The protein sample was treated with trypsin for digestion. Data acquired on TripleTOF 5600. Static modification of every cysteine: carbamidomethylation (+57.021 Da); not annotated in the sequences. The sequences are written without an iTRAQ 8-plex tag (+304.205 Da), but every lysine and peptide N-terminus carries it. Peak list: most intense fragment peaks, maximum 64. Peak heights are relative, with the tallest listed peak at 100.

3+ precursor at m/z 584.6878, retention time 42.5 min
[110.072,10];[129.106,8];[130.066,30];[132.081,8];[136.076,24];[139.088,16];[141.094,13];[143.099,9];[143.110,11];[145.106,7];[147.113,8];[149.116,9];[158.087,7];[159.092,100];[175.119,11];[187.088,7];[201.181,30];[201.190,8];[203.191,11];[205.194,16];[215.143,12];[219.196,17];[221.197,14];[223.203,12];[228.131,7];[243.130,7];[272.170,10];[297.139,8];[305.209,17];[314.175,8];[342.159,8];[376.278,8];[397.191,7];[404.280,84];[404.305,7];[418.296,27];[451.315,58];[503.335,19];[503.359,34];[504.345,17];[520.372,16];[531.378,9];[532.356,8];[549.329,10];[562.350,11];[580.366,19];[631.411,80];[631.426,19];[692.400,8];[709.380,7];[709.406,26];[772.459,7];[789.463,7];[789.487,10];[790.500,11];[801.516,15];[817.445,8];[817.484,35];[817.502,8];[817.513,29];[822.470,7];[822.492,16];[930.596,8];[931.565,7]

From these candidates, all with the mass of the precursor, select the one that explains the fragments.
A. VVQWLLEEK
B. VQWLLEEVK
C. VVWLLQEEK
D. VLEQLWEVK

VVQWLLEEK, labeled A. b and y ions that find a matching peak: 8 for A, 2 for B, 5 for C and 2 for D.

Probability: 99%
Peak labels: [(159.09, "immonium W"), (404.28, "b1"), (631.41, "b3"), (451.32, "y1"), (817.48, "b4"), (503.36, "b2"), (709.41, "y3"), (580.37, "y2"), (822.49, "y4"), (562.35, "y2-H2O")]